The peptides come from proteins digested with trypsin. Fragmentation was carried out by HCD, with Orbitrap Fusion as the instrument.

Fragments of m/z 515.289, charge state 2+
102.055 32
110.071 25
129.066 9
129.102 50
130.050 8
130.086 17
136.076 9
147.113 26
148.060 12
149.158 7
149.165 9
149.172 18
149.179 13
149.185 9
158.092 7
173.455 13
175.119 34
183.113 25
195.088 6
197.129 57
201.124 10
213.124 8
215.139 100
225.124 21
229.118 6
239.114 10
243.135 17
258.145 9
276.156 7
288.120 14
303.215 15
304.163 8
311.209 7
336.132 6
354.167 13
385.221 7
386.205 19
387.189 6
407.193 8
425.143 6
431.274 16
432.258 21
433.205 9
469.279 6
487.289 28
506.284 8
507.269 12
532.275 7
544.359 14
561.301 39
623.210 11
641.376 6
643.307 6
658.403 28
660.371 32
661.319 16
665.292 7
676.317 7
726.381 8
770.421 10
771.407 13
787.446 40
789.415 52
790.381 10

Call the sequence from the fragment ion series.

The neutral mass of the precursor (m/z 515.289, 2+) is 1028.563 Da.

y ladder, read from the C-terminal end, beginning with water plus a proton (19.018):
y1 175.119: +156.101 = R
y2 303.215: +128.096 = K
y3 431.274: +128.059 = Q
y4 544.359: +113.085 = L/I
y5 658.403: +114.044 = N
y6 787.446: +129.043 = E
Step from the final y ion to the whole peptide (MH+): 242.12 = a gap consistent with E + L/I, or K + N

Putting the steps together: {242.12}ENLQKR. This is not a full sequence. Any L could be I.

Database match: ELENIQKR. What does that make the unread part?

- EL: calculated 242.127, observed 242.12
Whole peptide: calculated 1028.561 Da, measured 1028.563.

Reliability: 99%
Ion assignments: 175.119 is y1; 303.215 is y2; 431.274 is y3; 544.359 is y4; 658.403 is y5; 787.446 is y6; 243.135 is b2; 158.092 is y1-NH3; 641.376 is y5-NH3; 770.421 is y6-NH3; 385.221 is y6-H2O²⁺; 225.124 is b2-H2O; 354.167 is b3-H2O; 102.055 is a1; 215.139 is a2; 506.284 is parent-H2O²⁺